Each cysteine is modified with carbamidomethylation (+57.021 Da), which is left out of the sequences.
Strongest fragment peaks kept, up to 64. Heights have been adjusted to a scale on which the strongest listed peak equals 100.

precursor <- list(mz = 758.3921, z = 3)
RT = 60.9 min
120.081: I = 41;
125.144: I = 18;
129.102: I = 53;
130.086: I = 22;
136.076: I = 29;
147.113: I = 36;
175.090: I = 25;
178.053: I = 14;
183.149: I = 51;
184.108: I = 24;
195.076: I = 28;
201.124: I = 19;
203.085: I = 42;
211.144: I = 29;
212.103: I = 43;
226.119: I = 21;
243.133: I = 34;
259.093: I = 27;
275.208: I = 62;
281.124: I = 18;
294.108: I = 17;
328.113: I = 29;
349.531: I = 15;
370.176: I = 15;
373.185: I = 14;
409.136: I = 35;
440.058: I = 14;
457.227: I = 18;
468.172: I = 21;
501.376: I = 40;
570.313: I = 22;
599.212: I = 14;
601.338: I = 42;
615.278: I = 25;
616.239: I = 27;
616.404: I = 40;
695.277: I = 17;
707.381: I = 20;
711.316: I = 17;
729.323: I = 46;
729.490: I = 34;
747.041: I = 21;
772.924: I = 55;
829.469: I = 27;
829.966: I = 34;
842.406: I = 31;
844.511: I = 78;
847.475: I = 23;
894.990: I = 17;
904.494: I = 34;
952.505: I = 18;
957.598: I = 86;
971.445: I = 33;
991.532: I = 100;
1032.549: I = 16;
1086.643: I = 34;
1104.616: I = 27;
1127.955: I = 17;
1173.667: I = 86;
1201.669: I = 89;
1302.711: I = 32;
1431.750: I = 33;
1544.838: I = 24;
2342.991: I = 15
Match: NPSADMLLEESELDLDLIKK (confidence 0.98)
Modified residues: none
Chemical formula: C98H165N23O36S
Calculated mass: 2272.1508 Da
Precursor mass error: +1.6 ppm
Intensity explained: 60%
Cleavages seen: 16 of 19
Residues the ladder does not order: N1-P2, S3-A4
Peak labels:
- 129.102: y1-H2O
- 130.086: y1-NH3
- 147.113: y1
- 184.108: a2
- 195.076: b2-NH3
- 212.103: b2
- 243.133: internal-LE
- 259.093: internal-EE
- 275.208: y2
- 281.124: b3-H2O
- 370.176: b4
- 457.227: internal-LDLD
- 468.172: b5-NH3
- 501.376: y4
- 599.212: b6-NH3
- 615.278: internal-PSADML
- 616.239: b6
- 616.404: y5
- 707.381: y12-H2O²⁺
- 711.316: b7-H2O
- 729.323: b7
- 729.490: y6
- 772.924: y13²⁺
- 829.469: y14²⁺
- 829.966: y14²⁺ iso1
- 842.406: b8
- 844.511: y7
- 894.990: y15²⁺
- 952.505: y16²⁺
- 957.598: y8
- 971.445: b9
- 1086.643: y9
- 1173.667: y10
- 1302.711: y11
- 1431.750: y12
- 1544.838: y13

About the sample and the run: Sample details: organism: Brassica napus; material: rapeseed protein isolate; extract: alkaline extraction, acid precipitation, soluble at pH 7.2, ultrafiltration 3 kDa. The protease used was trypsin. The spectra come from Orbitrap Exploris 480, and fragmentation was by HCD.